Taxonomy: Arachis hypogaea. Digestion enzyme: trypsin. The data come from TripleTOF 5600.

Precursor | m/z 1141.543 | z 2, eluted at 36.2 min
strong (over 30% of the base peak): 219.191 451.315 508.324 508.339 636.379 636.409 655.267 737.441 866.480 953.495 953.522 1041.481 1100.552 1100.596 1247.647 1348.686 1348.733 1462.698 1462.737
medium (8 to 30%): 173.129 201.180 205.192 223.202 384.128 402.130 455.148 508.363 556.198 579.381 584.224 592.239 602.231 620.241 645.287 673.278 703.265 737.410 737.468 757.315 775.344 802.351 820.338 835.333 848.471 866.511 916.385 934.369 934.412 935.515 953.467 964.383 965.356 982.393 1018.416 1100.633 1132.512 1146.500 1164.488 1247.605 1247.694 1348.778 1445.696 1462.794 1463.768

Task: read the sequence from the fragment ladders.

The precursor, m/z 1141.543 with charge state 2+, has neutral mass 2281.071 Da.

y series, C-terminal end first, starting from the mass of water plus a proton (19.018):
y1 451.315: +432.297 = K(+304.21)
y2 508.339: +57.024 = G
y3 579.381: +71.042 = A
y4 636.409: +57.028 = G
y5 737.441: +101.032 = T
y6 866.480: +129.039 = E
y7 953.522: +87.042 = S
y8 1100.596: +147.074 = F
y9 1247.647: +147.051 = F
y10 1348.686: +101.039 = T
y11 1462.737: +114.051 = N
Delta (MH+ - last y): 819.34 = residues not identified by this step

b series, N-terminal end first, starting from the mass of a proton (1.007):
b? 602.231: +601.224 = residues not identified by this step
b? 673.278: +71.047 = A
b? 820.338: +147.060 = F
b? 934.369: +114.031 = N

What the steps support is {601.224}AFNTFFSETGAGK[iTRAQ8plex]; they leave the rest open.

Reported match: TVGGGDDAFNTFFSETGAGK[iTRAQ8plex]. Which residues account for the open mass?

TVGGGDD accounts for the 601.224 gap (calc. 601.234).
Total: 2281.081 Da calculated, 2281.071 Da from the precursor.

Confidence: 99%
Interpreted peaks: 451.315 = y1+, 508.339 = y2+, 579.381 = y3+, 636.409 = y4+, 737.441 = y5+, 866.480 = y6+, 953.522 = y7+, 1100.596 = y8+, 1247.647 = y9+, 1348.686 = y10+, 1462.737 = y11+, 1041.481 = y18++, 602.231 = b7+, 673.278 = b8+, 820.338 = b9+, 934.369 = b10+, 848.471 = y6-H2O+, 935.515 = y7-H2O+, 1445.696 = y11-NH3+, 584.224 = b7-H2O+, 655.267 = b8-H2O+, 802.351 = b9-H2O+, 916.385 = b10-H2O+, 1018.416 = b11-NH3+, 1164.488 = b12-H2O+, 173.129 = a2+, 645.287 = a8+, 1132.512 = prec-H2O++